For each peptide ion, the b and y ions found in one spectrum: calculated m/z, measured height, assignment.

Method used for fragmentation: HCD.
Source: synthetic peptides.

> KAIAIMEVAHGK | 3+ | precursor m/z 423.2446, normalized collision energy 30
147.113 ... 3 y1; 171.100 ... 2 y3(2+); 200.139 ... 5 b2; 204.134 ... 19 y2; 206.619 ... 4 y4(2+)
313.223 ... 15 b3; 320.674 ... 2 y6(2+); 341.193 ... 52 y3; 384.261 ... 71 b4; 386.195 ... 10 y7(2+)
412.230 ... 57 y4; 442.737 ... 2 y8(2+); 478.255 ... 3 y9(2+); 497.345 ... 100 b5; 511.299 ... 61 y5
534.797 ... 2 y10(2+); 570.316 ... 3 y11(2+); 628.385 ... 22 b6; 640.341 ... 76 y6; 757.428 ... 15 b7
771.382 ... 42 y7; 884.466 ... 6 y8; 955.503 ... 7 y9

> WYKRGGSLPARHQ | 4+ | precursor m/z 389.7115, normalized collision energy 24
147.076 ... 31 y1; 284.135 ... 3 y2; 304.667 ... 75 y5(2+); 346.187 ... 12 b5(2+); 360.200 ... 6 y10(3+)
374.698 ... 6 b6(2+); 402.899 ... 34 y11(3+); 418.214 ... 6 b7(2+); 424.904 ... 6 b11(3+); 440.236 ... 9 y3
457.253 ... 100 y12(3+); 470.590 ... 50 b12(3+); 474.756 ... 12 b8(2+); 511.274 ... 22 y4; 608.326 ... 62 y5
636.852 ... 9 b11(2+)

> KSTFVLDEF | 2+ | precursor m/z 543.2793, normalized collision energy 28
166.086 ... 100 y1; 216.134 ... 4 b2; 295.129 ... 11 y2; 317.182 ... 4 b3; 396.219 ... 3 b7(2+)
410.156 ... 9 y3; 464.250 ... 11 b4; 523.240 ... 8 y4; 563.319 ... 44 b5; 622.308 ... 2 y5
676.403 ... 34 b6; 791.430 ... 49 b7; 920.472 ... 54 b8

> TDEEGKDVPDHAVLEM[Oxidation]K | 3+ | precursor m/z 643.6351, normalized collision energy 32
147.113 ... 20 y1; 217.082 ... 100 b2; 294.148 ... 57 y2; 346.124 ... 36 b3; 422.223 ... 33 y7(2+)
423.191 ... 16 y3; 475.167 ... 13 b4; 528.263 ... 44 y9(2+); 536.275 ... 33 y4; 577.797 ... 37 y10(2+)
612.262 ... 49 b11(2+); 635.343 ... 48 y5; 647.781 ... 62 b12(2+); 697.315 ... 36 b13(2+); 699.358 ... 7 y12(2+)
706.380 ... 43 y6; 727.869 ... 27 y13(2+); 753.857 ... 21 b14(2+); 775.310 ... 47 b7; 792.390 ... 13 y14(2+)
818.378 ... 26 b15(2+); 843.439 ... 16 y7; 856.912 ... 25 y15(2+); 874.379 ... 33 b8; 891.896 ... 3 b16(2+)
914.425 ... 12 y16(2+); 958.466 ... 8 y8; 1055.519 ... 37 y9; 1086.459 ... 37 b10; 1154.587 ... 2 y10
1269.614 ... 3 y11

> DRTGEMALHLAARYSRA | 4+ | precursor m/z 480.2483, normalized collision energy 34
272.135 ... 2 b2; 280.127 ... 2 b5(2+); 333.188 ... 2 y3; 345.647 ... 2 b6(2+); 348.861 ... 53 y9(3+)
362.198 ... 5 y6(2+); 381.166 ... 3 b7(2+); 386.556 ... 11 y10(3+); 397.717 ... 20 y7(2+); 410.235 ... 6 y11(3+)
430.204 ... 6 b4; 453.915 ... 6 y12(3+); 454.259 ... 74 y8(2+); 474.914 ... 1 b13(3+); 496.251 ... 4 y4
506.237 ... 5 b9(2+); 522.789 ... 100 y9(2+); 559.247 ... 40 b5; 562.779 ... 1 b10(2+); 579.331 ... 44 y10(2+)
614.849 ... 27 y11(2+); 680.369 ... 5 y12(2+); 690.288 ... 16 b6; 761.325 ... 21 b7; 773.401 ... 1 y14(2+)
874.409 ... 9 b8

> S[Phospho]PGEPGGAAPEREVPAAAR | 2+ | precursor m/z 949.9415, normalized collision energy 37
175.119 ... 27 y1; 246.156 ... 3 y2; 317.193 ... 2 y3; 388.230 ... 1 y4; 485.283 ... 15 y5
548.299 ... 4 y10(2+); 583.817 ... 3 y11(2+); 584.352 ... 11 y6; 619.336 ... 3 y12(2+); 647.847 ... 2 y13(2+)
713.394 ... 5 y7; 724.884 ... 87 y15(2+); 789.405 ... 7 y16(2+); 817.916 ... 21 y17(2+); 866.442 ... 100 y18(2+)
869.495 ... 4 y8; 1095.591 ... 2 y10

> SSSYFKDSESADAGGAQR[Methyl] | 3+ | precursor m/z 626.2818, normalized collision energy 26
175.071 ... 39 b2; 189.135 ... 6 y1; 251.640 ... 1 y5(2+); 262.103 ... 3 b3; 287.159 ... 6 y6(2+)
317.193 ... 4 y2; 344.672 ... 3 y7(2+); 388.230 ... 6 y3; 423.707 ... 2 y9(2+); 425.167 ... 3 b4
445.252 ... 28 y4; 502.273 ... 100 y5; 516.219 ... 3 b9(2+); 559.735 ... 5 b10(2+); 572.235 ... 5 b5
573.310 ... 39 y6; 595.254 ... 1 b11(2+); 652.768 ... 19 b12(2+); 688.337 ... 46 y7; 716.797 ... 1 b14(2+)
726.839 ... 9 y14(2+); 759.374 ... 8 y8; 808.371 ... 8 y15(2+); 815.357 ... 2 b7; 846.406 ... 6 y9
851.887 ... 41 y16(2+); 895.403 ... 3 y17(2+); 902.389 ... 3 b8; 1031.432 ... 10 b9; 1118.464 ... 5 b10
1189.501 ... 3 b11; 1304.528 ... 6 b12

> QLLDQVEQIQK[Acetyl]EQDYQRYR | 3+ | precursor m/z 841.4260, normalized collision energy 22
242.150 ... 23 b2; 355.234 ... 14 b3; 393.206 ... 3 y5(2+); 470.261 ... 10 b4; 514.749 ... 4 y7(2+)
579.270 ... 5 y8(2+); 598.320 ... 2 b5; 664.323 ... 8 y9(2+); 697.388 ... 3 b6; 728.352 ... 19 y10(2+)
784.894 ... 16 y11(2+); 785.405 ... 12 y5; 826.430 ... 1 b7; 848.924 ... 28 y12(2+); 913.445 ... 100 y13(2+)
954.489 ... 3 b8; 962.979 ... 59 y14(2+); 1027.009 ... 32 y15(2+); 1028.491 ... 1 y7; 1084.522 ... 67 y16(2+)
1141.064 ... 75 y17(2+); 1197.606 ... 5 y18(2+)

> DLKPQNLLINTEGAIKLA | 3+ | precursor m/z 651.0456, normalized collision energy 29
203.139 ... 57 y2; 229.118 ... 19 b2; 331.234 ... 72 y3; 348.687 ... 31 b6(2+); 357.213 ... 12 b3
401.737 ... 11 y8(2+); 405.229 ... 87 b7(2+); 444.318 ... 22 y4; 458.759 ... 6 y9(2+); 461.771 ... 47 b8(2+)
518.313 ... 13 b9(2+); 572.377 ... 93 y6; 575.335 ... 5 b10(2+); 582.325 ... 13 b5; 625.859 ... 26 b11(2+)
685.406 ... 1 y13(2+); 690.380 ... 4 b12(2+); 696.367 ... 80 b6; 701.419 ... 46 y7; 718.891 ... 8 b13(2+)
754.409 ... 12 b14(2+); 797.962 ... 4 y15(2+); 802.467 ... 45 y8; 809.452 ... 99 b7; 810.951 ... 5 b15(2+)
862.009 ... 3 y16(2+); 916.510 ... 70 y9; 922.536 ... 100 b8; 931.541 ... 8 b17(2+); 1029.594 ... 37 y10
1035.620 ... 35 b9; 1142.678 ... 8 y11; 1149.663 ... 10 b10; 1250.710 ... 2 b11

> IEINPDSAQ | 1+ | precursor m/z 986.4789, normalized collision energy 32
147.076 ... 14 y1; 218.114 ... 4 y2; 243.134 ... 34 b2; 305.146 ... 8 y3; 356.218 ... 8 b3
420.173 ... 4 y4; 470.261 ... 8 b4; 517.225 ... 100 y5; 631.268 ... 12 y6; 744.352 ... 2 y7
769.373 ... 2 b7; 840.410 ... 2 b8

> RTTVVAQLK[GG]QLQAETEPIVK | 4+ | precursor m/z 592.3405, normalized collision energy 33
147.113 ... 17 y1; 246.181 ... 18 y2; 279.174 ... 3 b5(2+); 293.184 ... 3 y5(2+); 314.692 ... 15 b6(2+)
343.708 ... 3 y6(2+); 359.204 ... 13 b3; 378.722 ... 3 b7(2+); 435.264 ... 5 b8(2+); 451.605 ... 3 b11(3+)
456.318 ... 59 y4; 458.272 ... 96 b4; 556.333 ... 4 b9(2+); 557.341 ... 100 b5; 585.361 ... 9 y5
620.362 ... 7 b10(2+); 628.378 ... 51 b6; 676.904 ... 4 b11(2+); 686.408 ... 49 y6; 740.933 ... 8 b12(2+)
749.417 ... 19 y12(2+); 756.436 ... 52 b7; 805.959 ... 10 y13(2+); 815.451 ... 33 y7; 869.520 ... 31 b8
886.488 ... 65 y8; 1014.547 ... 19 y9; 1127.631 ... 13 y10; 1255.689 ... 6 y11

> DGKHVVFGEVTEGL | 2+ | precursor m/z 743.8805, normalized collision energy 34
132.102 ... 72 y1; 189.123 ... 70 y2; 301.151 ... 11 b3; 318.166 ... 10 y3; 392.211 ... 5 b7(2+)
419.214 ... 24 y4; 420.722 ... 6 b8(2+); 438.210 ... 20 b4; 485.243 ... 71 b9(2+); 518.282 ... 17 y5
534.777 ... 28 b10(2+); 537.278 ... 100 b5; 585.301 ... 18 b11(2+); 636.346 ... 81 b6; 649.822 ... 7 b12(2+)
678.333 ... 6 b13(2+); 783.415 ... 38 b7; 840.436 ... 19 b8; 969.479 ... 100 b9; 1068.547 ... 42 b10
1169.595 ... 9 b11